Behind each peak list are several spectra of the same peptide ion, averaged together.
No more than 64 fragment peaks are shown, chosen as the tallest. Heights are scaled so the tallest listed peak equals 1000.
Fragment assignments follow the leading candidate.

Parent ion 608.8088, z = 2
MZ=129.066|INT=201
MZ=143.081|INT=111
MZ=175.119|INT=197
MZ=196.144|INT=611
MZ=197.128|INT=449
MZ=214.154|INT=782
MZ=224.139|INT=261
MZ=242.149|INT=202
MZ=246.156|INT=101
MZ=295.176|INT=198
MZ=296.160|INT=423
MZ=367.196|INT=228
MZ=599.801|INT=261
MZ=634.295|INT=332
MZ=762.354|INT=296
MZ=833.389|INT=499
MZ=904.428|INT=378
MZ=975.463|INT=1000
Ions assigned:
  975.463 y9
  214.154 a2
  833.389 y7
  296.160 b3-NH3
  904.428 y8
  634.295 y5
  762.354 y6
  599.801 precursor-H2O²⁺
  224.139 b2-H2O
  367.196 b4-NH3
  242.149 b2
  295.176 b3-H2O
  175.119 y1
  143.081 internal AA
  246.156 y2
Ranked matches:
#1 QIAAAQQEMAR: high, 99%
PTMs: none
Calculated mass: 1215.6030 Da
Source protein: Protein TraG (traG, P33790)
Location: 524-534
Species: Escherichia coli

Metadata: Species: Escherichia coli. These are HCD spectra.